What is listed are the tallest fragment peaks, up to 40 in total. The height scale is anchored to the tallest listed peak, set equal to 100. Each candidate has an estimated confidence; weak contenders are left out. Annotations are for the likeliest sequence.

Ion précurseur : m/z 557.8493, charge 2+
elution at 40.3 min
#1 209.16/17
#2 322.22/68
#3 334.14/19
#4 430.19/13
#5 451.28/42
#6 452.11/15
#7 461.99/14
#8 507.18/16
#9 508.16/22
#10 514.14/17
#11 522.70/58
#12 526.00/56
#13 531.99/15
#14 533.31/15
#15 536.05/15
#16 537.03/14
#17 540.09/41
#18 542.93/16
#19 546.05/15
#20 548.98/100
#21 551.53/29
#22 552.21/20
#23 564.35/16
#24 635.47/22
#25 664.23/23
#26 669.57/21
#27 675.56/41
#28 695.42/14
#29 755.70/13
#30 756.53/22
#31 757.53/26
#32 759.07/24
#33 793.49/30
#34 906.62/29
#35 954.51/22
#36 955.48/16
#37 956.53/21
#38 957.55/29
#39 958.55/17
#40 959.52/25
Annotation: 209.16 [b2], 322.22 [b3], 451.28 [y1], 452.11 [y1 isotope], 522.70 [y7++], 533.31 [b6-H2O], 548.98 [prec-H2O++], 564.35 [y2], 635.47 [y3], 793.49 [y5], 906.62 [y6]
Peptide: AHLGTALK(tmtpro) - 0.99
Modified residues: a TMTpro tag on K8; Mass error: +0.9 ppm; Explained intensity: 39%; Bonds covered: 6 of 7; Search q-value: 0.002; Taxon: Homo sapiens; Precursor neutral mass: 1113.684 Da; Residues whose order the peaks leave open: G4-T5

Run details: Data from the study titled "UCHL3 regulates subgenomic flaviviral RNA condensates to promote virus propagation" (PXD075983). The biological source of the sample is Homo sapiens. Conditions of this sample: strain: HEK293; material: streptavidin pulldown of cell lysate; extract: biotinylated proteins (BASU proximity labelling, streptavidin enrichment); mixed conditions: ZIKV sfRNA-BoxB or control RNA motif, Zika virus or mock infection. Protein digestion was performed with trypsin. Mass spectrometer Q Exactive HF, fragmentation CID. MS2 resolution: low (0.5 m/z tolerance).